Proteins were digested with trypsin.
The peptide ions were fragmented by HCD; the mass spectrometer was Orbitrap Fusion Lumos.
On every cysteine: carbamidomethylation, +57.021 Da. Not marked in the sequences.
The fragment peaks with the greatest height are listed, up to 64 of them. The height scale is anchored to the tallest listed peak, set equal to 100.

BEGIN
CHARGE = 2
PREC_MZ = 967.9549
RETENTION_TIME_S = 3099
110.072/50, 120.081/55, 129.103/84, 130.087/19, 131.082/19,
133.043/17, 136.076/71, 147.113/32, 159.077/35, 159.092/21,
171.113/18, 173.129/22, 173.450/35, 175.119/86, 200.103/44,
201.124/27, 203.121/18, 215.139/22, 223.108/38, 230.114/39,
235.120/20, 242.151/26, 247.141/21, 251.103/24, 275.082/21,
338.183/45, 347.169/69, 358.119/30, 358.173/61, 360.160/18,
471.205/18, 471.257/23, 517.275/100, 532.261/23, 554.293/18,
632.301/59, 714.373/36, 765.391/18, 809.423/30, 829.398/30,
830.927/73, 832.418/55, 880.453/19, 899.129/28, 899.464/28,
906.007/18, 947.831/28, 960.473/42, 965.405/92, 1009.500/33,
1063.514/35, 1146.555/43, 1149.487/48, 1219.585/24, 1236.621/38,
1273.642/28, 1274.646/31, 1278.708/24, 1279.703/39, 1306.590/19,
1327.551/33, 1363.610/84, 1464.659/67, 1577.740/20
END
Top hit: SAAQLTGCWQTVDGIGDR
Estimated confidence: high
Calculated monoisotopic mass: 1933.8952 Da
Matched intensity: 37%
Neutral mass: 1933.895 Da
Order taken from the database: S1-A2, T11-V12, G14-I15, G16-D17
Fragment ions: 175.119 is y1 | 347.169 is y3 | 517.275 is y5 | 632.301 is y6 | 832.418 is y8 | 960.473 is y9 | 1146.555 is y10 | 1306.590 is y11 | 1363.610 is y12 | 1464.659 is y13 | 1577.740 is y14 | 159.077 is b2 | 230.114 is b3 | 358.173 is b4 | 471.257 is b5 | 554.293 is b6-H2O | 131.082 is a2 | 133.043 is imm. C(cam) | 159.092 is imm. W